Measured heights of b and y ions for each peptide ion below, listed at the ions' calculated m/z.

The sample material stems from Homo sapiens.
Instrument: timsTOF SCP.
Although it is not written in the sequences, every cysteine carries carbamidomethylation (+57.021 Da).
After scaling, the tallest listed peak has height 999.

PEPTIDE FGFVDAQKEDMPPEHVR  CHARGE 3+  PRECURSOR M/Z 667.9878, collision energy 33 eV
274.187|217 y(2);319.174|444 y(5)²⁺
352.166|999 b(3);367.701|379 y(6)²⁺
411.246|338 y(3);433.221|308 y(7)²⁺
451.234|45 b(4);490.735|141 y(8)²⁺
566.261|303 b(5);569.264|318 b(10)²⁺
619.303|383 y(10)²⁺;637.298|282 b(6)
637.342|888 y(5);683.333|504 y(11)²⁺
718.851|318 y(12)²⁺;734.394|888 y(6)
765.357|328 b(7);776.365|459 y(13)²⁺
825.899|726 y(14)²⁺;865.435|262 y(7)
893.452|166 b(8);899.433|282 y(15)²⁺
927.944|278 y(16)²⁺;980.462|202 y(8)
1109.504|111 y(9);1137.521|161 b(10)
1365.658|207 y(11)

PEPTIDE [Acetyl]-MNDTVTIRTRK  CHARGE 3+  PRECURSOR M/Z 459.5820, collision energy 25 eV
288.101|80 b(2);303.214|157 y(2)
337.227|165 y(5)²⁺;387.751|309 y(6)²⁺
403.128|135 b(3);404.262|123 y(3)
437.285|145 y(7)²⁺;487.809|569 y(8)²⁺
545.322|328 y(9)²⁺;602.344|999 y(10)²⁺
673.447|86 y(5);774.494|143 y(6)

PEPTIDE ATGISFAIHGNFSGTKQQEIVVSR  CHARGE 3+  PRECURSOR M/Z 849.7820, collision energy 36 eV
262.151|437 y(2);430.230|87 b(5)
449.743|621 b(9)²⁺;460.288|398 y(4)
543.817|562 y(9)²⁺;573.372|543 y(5)
577.298|223 b(6);648.335|475 b(7)
702.414|708 y(6);796.923|456 y(14)²⁺
825.434|514 y(15)²⁺;830.473|514 y(7)
859.436|999 b(17)²⁺;893.963|534 y(16)²⁺
950.505|262 y(17)²⁺;958.532|640 y(8)
986.024|679 y(18)²⁺;1059.558|572 y(19)²⁺
1103.074|485 y(20)²⁺;1188.127|456 y(22)²⁺